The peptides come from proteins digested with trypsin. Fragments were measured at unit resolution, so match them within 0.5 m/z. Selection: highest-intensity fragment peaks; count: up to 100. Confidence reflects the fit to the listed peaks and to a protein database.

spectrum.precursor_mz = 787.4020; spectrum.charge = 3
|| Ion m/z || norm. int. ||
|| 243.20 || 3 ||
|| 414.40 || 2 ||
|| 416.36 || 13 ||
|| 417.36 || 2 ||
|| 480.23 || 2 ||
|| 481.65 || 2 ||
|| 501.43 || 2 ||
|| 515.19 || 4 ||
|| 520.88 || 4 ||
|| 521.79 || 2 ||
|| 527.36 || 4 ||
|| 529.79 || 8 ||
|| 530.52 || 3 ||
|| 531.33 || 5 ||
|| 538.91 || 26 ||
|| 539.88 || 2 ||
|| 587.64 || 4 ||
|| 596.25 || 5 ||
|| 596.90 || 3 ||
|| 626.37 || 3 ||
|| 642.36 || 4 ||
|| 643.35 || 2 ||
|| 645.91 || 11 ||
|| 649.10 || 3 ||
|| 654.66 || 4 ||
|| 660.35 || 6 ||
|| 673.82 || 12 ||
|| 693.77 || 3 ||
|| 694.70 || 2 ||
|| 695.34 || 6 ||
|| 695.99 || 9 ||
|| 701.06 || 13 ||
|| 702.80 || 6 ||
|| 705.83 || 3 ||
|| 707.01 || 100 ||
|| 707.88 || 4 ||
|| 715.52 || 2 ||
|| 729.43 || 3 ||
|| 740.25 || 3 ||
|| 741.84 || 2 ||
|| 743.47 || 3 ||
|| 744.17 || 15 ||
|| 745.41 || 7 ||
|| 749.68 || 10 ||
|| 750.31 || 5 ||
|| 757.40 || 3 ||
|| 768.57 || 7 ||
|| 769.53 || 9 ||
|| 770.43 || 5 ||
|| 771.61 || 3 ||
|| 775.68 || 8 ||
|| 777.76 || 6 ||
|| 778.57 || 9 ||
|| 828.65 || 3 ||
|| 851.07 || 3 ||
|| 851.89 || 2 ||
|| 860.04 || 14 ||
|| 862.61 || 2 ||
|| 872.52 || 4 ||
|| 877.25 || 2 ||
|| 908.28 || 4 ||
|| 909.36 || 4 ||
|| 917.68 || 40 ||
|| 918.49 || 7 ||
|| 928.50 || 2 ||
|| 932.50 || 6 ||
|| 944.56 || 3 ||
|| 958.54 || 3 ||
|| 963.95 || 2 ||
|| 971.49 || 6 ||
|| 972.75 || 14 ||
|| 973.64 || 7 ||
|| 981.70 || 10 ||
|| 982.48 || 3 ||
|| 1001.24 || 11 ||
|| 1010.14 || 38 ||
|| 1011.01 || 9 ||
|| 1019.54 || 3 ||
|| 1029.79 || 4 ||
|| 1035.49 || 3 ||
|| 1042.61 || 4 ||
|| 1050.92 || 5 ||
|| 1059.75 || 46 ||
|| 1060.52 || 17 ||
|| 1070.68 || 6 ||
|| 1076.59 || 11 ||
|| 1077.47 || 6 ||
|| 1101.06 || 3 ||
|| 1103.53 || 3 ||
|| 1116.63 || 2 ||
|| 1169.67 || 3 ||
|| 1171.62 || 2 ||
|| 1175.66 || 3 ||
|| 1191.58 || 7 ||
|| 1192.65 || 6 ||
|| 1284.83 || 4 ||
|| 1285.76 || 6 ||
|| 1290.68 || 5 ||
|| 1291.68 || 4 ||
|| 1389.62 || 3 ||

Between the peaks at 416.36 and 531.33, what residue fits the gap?
Gap: 114.97 | Match: aspartate (D) | Residue mass: 115.03

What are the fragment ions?
y21+++ = 707.01, y21++ = 1059.75, y18++ = 917.68, y20++ = 1010.14, y11++ = 538.91, y19-H2O++ or b19++ = 972.75, y17++ = 860.04, y4 = 416.36, y21-H2O+++ or y21-NH3+++ = 701.06, y20+++ = 673.82, y11 = 1076.59, y20-H2O++ = 1001.24, y13++ = 645.91, y19++ = 981.70, y11-H2O++ = 529.79, y12 = 1191.58, y12 isotope = 1192.65, b10 = 1070.68, y11 isotope = 1077.47, b9 = 971.49, y9 = 932.50, y6 = 660.35, y14++ = 695.34, y13 = 1290.68, y5 = 531.33, b8 = 872.52, b5 = 527.36, b12 = 1284.83, y13 isotope = 1291.68, b2 = 243.20, y10 = 1019.54, y14 = 1389.62, b11 = 1169.67, y4 isotope = 417.36

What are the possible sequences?
IEVGKDETVVVDGSGSKEDIAGR
Probability correct: 0.99

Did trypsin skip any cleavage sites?
Count: 2. Location: after K5 and K17.

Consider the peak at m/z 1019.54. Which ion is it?
Assignment for m/z 1019.54: y10, i.e. the last 10 residues (SGSKEDIAGR), charge 1+.

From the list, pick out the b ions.
b2, b5, b8, b9, b10, b11 and b12.

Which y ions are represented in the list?
y4, y5, y6, y9, y10, y11, y12, y13, y14, y17, y18, y19, y20 and y21.